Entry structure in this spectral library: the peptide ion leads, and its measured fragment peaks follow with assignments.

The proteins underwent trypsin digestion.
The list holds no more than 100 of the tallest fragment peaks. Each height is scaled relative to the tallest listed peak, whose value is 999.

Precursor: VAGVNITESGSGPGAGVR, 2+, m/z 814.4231
[
[129.102, 185] [int(GV-CO)]
[136.076, 50]
[143.118, 80] [a2+]
[148.108, 29]
[157.097, 66] [int(GV)]
[171.113, 191] [b2+]
[175.119, 134] [y1+]
[183.113, 90]
[191.222, 26]
[200.139, 229] [a3+]
[214.119, 85] [int(VN)]
[223.107, 36]
[228.134, 628] [b3+]
[271.113, 27]
[271.140, 182] [int(GVN)]
[297.155, 39]
[299.208, 237] [a4+]
[311.172, 36]
[325.150, 51]
[327.204, 109] [b4+]
[329.189, 60]
[331.208, 78] [y3+]
[342.178, 108] [int(AGVN)]
[355.070, 86]
[380.232, 34]
[384.223, 51] [int(GVNI)]
[385.794, 29]
[396.225, 121]
[402.248, 42] [y4+]
[410.241, 78]
[424.219, 110] [b5-NH3+]
[427.265, 50]
[438.235, 49]
[439.228, 36]
[441.245, 121] [b5+]
[455.262, 84]
[509.307, 67]
[526.335, 50] [a6+]
[537.306, 46] [b6-NH3+]
[539.285, 60]
[554.332, 76] [b6+]
[556.320, 101] [y6+]
[585.306, 32]
[588.313, 45]
[613.340, 175] [y7+]
[620.317, 55]
[700.369, 103] [y8+]
[716.355, 39]
[757.395, 199] [y9+]
[817.368, 36]
[844.424, 464] [y10+]
[955.458, 63] [y11-H2O+]
[973.468, 349] [y11+]
[1030.463, 37]
[1074.516, 999] [y12+]
[1187.599, 262] [y13+]
[1284.610, 59] [y14-NH3+]
[1301.650, 357] [y14+]
[1457.732, 66] [y16+]
]
Estimated confidence: firm